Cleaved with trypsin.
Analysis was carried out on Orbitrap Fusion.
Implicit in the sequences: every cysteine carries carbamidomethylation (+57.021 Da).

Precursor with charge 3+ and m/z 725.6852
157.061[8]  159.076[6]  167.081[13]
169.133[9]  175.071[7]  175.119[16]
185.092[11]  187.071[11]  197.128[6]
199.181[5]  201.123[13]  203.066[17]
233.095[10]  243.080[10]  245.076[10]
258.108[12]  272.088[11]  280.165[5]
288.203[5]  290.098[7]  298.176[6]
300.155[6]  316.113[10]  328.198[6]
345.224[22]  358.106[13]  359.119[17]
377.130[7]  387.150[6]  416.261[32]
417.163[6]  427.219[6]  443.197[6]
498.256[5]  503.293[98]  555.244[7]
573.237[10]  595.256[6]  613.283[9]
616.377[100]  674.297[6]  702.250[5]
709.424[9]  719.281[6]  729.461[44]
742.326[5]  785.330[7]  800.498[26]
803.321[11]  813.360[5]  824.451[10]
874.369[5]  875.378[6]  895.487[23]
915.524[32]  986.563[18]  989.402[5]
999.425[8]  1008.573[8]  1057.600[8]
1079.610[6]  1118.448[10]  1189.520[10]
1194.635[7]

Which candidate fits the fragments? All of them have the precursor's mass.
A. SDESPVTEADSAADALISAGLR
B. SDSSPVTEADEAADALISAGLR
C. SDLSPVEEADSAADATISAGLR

B.

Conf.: confident, 99%
What each peak is: internal SA = 159.076 | internal SP-H2O = 167.081 | internal PV-CO = 169.133 | a_2 = 175.071 | y_1 = 175.119 | internal SP = 185.092 | internal AD = 187.071 | internal PV = 197.128 | internal VT = 201.123 | b_2 = 203.066 | internal DE = 245.076 | internal AAD = 258.108 | b_3-H2O = 272.088 | internal PVT-H2O = 280.165 | y_2 = 288.203 | b_3 = 290.098 | internal PVT = 298.176 | internal DAL = 300.155 | internal EAD = 316.113 | y_3-NH3 = 328.198 | y_3 = 345.224 | b_4-H2O = 359.119 | b_4 = 377.130 | internal DSSP = 387.150 | y_4 = 416.261 | internal TEAD = 417.163 | internal PVTE = 427.219 | internal PVTEA = 498.256 | y_5 = 503.293 | b_6-H2O = 555.244 | internal PVTEAD = 613.283 | y_6 = 616.377 | b_7 = 674.297 | y_7 = 729.461 | b_8-H2O = 785.330 | y_8 = 800.498 | y_9 = 915.524 | y_10 = 986.563 | b_10 = 989.402 | y_11 = 1057.600 | b_11 = 1118.448
Probably co-isolated: EMDLFSNLRPAQCFDALADFSSLKK [z=4] - y_6 = 709.424 | y_7 = 824.451 | y_8 = 895.487 | y_9 = 1008.573 | y_10 = 1079.610 | y_11 = 1194.635